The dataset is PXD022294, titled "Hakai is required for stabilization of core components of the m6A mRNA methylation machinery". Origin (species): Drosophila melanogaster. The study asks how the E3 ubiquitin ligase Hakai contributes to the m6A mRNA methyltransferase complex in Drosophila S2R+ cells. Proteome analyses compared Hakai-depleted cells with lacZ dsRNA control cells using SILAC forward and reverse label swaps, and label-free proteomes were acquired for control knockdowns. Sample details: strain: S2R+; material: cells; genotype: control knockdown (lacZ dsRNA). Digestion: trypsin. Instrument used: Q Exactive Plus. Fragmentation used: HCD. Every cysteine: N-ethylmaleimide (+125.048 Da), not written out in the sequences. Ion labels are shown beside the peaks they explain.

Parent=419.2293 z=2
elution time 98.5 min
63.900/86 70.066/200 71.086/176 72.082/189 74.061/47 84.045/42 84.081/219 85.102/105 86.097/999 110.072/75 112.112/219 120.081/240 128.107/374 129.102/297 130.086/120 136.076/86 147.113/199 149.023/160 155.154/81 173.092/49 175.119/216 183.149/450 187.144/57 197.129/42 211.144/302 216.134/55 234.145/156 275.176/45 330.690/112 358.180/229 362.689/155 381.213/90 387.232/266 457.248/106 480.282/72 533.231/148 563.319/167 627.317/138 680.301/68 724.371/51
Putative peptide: no peptide assigned
Observed mass: 836.444 Da